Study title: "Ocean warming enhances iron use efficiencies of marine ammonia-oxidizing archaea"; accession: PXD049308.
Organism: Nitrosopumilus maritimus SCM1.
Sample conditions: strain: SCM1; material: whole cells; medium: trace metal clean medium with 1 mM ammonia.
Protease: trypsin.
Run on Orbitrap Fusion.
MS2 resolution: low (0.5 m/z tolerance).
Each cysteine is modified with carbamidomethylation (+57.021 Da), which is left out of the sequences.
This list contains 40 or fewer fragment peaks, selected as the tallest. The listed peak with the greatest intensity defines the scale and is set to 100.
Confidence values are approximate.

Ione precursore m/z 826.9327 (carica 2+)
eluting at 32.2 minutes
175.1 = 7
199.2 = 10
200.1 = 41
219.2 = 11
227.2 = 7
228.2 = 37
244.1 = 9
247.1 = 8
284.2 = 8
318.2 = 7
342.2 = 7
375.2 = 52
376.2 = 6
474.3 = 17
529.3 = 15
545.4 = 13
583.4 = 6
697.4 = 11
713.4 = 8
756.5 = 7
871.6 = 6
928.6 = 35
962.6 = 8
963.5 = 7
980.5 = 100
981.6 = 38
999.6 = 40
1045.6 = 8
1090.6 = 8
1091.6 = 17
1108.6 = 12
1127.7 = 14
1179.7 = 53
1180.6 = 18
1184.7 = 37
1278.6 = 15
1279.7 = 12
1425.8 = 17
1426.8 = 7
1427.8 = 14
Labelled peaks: y2 = 284.2; y5 = 583.4; y6 = 697.4; y8 = 980.5; y9 = 1108.6; y10 = 1179.7; y11 = 1278.6; y12 = 1425.8; y12++ = 713.4; b2 = 228.2; b3 = 375.2; b4 = 474.3; b5 = 545.4; b10 = 1127.7; y8-H2O = 962.6; y9-H2O = 1090.6; y9-NH3 = 1091.6; a2 = 200.1; a8 = 928.6; b3 M+1 = 376.2; y8 M+1 = 981.6; y10 M+1 = 1180.6; y11 M+1 = 1279.7; y12 M+1 = 1426.8
Hits:
  NIFVAQPWNGLEHK (firm, 99%)
Mods: none; Chemical formula: C77H113N21O20; Share of listed intensity explained: 73%; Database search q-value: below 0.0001; Source protein: Copper-containing nitrite reductase (Nmar_1259, A9A1H6); Residues: 281-294; Observed mass: 1651.851 Da; Order not shown by the fragments: N1-I2, P7-W8, L11-E12, H13-K14